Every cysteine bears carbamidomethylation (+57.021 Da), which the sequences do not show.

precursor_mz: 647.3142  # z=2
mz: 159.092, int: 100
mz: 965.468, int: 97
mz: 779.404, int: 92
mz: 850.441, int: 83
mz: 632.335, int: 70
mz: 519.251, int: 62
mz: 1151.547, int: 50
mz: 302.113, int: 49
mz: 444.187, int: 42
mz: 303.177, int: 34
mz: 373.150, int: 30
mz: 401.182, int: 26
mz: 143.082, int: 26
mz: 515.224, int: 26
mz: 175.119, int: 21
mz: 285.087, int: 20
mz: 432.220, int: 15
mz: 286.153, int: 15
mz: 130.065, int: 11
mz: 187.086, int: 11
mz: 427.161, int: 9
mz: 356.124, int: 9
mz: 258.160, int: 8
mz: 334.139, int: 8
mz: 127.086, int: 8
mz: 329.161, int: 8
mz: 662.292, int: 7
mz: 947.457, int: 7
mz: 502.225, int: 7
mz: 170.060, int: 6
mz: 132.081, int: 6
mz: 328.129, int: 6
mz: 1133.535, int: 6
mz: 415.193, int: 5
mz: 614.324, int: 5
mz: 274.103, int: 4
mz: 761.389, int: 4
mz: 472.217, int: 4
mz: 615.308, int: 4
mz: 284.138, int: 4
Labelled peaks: b1 (143.082), imm W (159.092), y1 (175.119), int SEG (274.103), y3-NH3 (286.153), int WD (302.113), y3 (303.177), b2 (329.161), int DAF (334.139), int WDA (373.150), y4-NH3 (415.193), y4 (432.220), b3 (444.187), y5-NH3 (502.225), b4 (515.224), y5 (519.251), y6-H2O (614.324), y6-NH3 (615.308), y6 (632.335), b5 (662.292), y7-H2O (761.389), y7 (779.404), y8 (850.441), y9-H2O (947.457), y9 (965.468), y10-H2O (1133.535), y10 (1151.547)
Peptide matches:
1. [Carbamyl]-VWDAFLSEGAR, probability 0.99
Theoretical neutral mass: 1292.6150 Da | Precursor error: -0.9 ppm | Bond coverage: 9 of 10 | From protein: Carabin (TBC1D10C, Q8IV04) | Residues: 272-282 | Protein's organism: Homo sapiens | Precursor neutral mass: 1292.614 Da | Order not fixed by the main ion series: G9-A10

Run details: The biological material was derived from Homo sapiens. Conditions of this sample: clinical group: histologically normal; time: adult; material: CD4+ T cells; extract: basic reversed-phase peptide fractionation; method: basic reversed-phase fractionation, LTQ Orbitrap Elite; fraction: 15. The digestion used trypsin. The fragmentation method was HCD.